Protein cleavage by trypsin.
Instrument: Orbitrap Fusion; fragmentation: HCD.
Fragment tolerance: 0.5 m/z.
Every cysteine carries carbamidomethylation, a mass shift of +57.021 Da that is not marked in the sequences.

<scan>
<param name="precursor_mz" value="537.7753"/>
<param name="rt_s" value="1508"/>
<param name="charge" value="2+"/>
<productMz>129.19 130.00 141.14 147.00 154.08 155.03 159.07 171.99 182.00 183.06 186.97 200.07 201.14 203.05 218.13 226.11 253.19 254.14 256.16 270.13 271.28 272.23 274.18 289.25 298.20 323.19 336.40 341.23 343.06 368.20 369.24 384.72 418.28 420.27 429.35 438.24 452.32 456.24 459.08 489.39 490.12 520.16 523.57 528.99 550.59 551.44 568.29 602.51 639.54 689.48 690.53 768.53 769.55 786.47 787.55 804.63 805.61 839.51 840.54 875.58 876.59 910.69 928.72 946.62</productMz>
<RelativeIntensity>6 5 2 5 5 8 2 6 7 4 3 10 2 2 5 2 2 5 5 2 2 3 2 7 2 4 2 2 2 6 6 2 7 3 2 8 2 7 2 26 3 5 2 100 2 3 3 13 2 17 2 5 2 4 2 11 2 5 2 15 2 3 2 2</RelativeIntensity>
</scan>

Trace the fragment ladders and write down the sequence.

At charge 2+, a precursor m/z of 537.7753 gives a neutral mass of 1073.536 Da.

The y ions, taken from the C-terminus, build up from water plus a proton (19.018):
y1 147.00: +127.98 = K/Q
y2 218.13: +71.13 = A
y3 289.25: +71.12 = A
y4 418.28: +129.03 = E
y5 489.39: +71.11 = A
y6 602.51: +113.12 = L/I
y7 689.48: +86.97 = S
y8 804.63: +115.15 = D
y9 875.58: +70.95 = A
y10 946.62: +71.04 = A
The whole peptide (MH+) lies 127.92 above the last y ion, matching K/Q

The peptide that matches is QAADSIAEAAK, with a calculated mass of 1073.535 Da. Note that the steps do not separate L from I or K from Q.

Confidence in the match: almost certain, 99%
Matched peaks:
528.99 → precursor-H2O++
489.39 → y5
689.48 → y7
875.58 → y9
602.51 → y6
804.63 → y8
200.07 → b2
418.28 → y4
289.25 → y3
456.24 → b5-NH3
129.19 → y1-H2O
369.24 → b4-NH3
368.20 → b4-H2O
147.00 → y1
839.51 → b9-H2O
218.13 → y2
254.14 → b3-NH3
768.53 → b8-H2O
568.29 → b6-H2O
272.23 → y3-NH3
690.53 → y7 iso1
876.59 → y9 iso1
946.62 → y10
253.19 → b3-H2O
805.61 → y8 iso1